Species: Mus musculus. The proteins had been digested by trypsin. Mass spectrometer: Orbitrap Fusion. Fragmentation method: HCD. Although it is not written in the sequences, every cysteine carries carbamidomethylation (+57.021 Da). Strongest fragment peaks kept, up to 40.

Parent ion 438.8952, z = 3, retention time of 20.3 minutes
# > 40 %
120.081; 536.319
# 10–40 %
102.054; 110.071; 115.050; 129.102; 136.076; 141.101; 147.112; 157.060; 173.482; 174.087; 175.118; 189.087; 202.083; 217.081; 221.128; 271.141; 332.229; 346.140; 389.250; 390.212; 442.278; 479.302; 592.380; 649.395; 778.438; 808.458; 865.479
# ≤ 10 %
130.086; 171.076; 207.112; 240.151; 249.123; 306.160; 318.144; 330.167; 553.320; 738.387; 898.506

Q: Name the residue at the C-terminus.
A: Residue: lysine (K).

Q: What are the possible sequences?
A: NSTFSELFK[GG]K, probability 0.99

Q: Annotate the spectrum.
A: 102.05 = immonium E | 120.08 = immonium F | 129.10 = y1-H2O | 130.09 = y1-NH3 | 147.11 = y1 | 171.08 = int(ST-H2O) | 174.09 = a2 | 189.09 = int(ST) | 202.08 = b2 | 217.08 = int(SE) | 221.13 = int(TF-CO) | 249.12 = int(TF) | 330.17 = int(SEL) | 389.25 = y2 | 390.21 = int(FK[GG]) | 536.32 = y3 | 649.40 = y4 | 778.44 = y5 | 865.48 = y6